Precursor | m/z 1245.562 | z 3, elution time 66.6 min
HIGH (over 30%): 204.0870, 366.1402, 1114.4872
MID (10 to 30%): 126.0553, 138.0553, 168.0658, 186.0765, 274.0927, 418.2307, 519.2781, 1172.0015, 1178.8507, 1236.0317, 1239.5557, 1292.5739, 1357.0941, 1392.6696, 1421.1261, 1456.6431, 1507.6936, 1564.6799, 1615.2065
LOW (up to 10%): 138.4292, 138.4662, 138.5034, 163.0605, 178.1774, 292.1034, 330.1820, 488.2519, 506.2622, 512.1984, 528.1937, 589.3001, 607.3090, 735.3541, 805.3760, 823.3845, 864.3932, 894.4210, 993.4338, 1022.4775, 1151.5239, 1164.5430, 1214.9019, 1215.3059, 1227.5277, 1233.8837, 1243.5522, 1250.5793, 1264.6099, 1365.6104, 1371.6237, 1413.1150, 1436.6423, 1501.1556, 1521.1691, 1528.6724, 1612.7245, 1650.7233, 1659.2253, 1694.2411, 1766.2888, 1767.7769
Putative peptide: VTFSATSQ(+0.98)AQELQDPSQHSYYDSGLEESETPSSK [confident, 98%]
Modifications: deamidation on Q8
Formula: C158H236N40O65
Calculated monoisotopic mass: 3733.6391 Da
Share of listed intensity explained: 55%
Neutral mass: 3733.664 Da
Order taken from the database: V1-T2, P15-Y20, S23-L25, S28-E29, P31-K34
Fragment assignments: b3-H2O (330.1820) | y4 (418.2307) | b5-H2O (488.2519) | b5 (506.2622) | y5 (519.2781) | b6-H2O (589.3001) | b6 (607.3090) | y7 (735.3541) | b8-H2O (805.3760) | b8 (823.3845) | y8 (864.3932) | b9 (894.4210) | y9 (993.4338) | b10 (1022.4775) | y20^2+ (1114.4872) | b11 (1151.5239) | y21^2+ (1172.0015) | y32^3+ (1178.8507) | y22-NH3^2+ (1227.5277) | y22^2+ (1236.0317) | prec-H2O^3+ (1239.5557) | y12 (1250.5793) | b12 (1264.6099) | y23^2+ (1292.5739) | y24^2+ (1357.0941) | y13 (1365.6104) | b25^2+ (1371.6237) | b13 (1392.6696) | y25^2+ (1421.1261) | y26^2+ (1456.6431) | b14 (1507.6936) | y27^2+ (1521.1691) | y14 (1528.6724) | y28^2+ (1564.6799) | y29^2+ (1615.2065) | y30^2+ (1650.7233) | b30^2+ (1659.2253) | y31^2+ (1694.2411) | y32^2+ (1767.7769)

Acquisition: Conditions of this sample: organism: Mus musculus; material: brain; treatment: untreated; extract: MAX glycopeptide enrichment. Protease: trypsin. MS2 spectra: HCD, acquired on Orbitrap Fusion Lumos.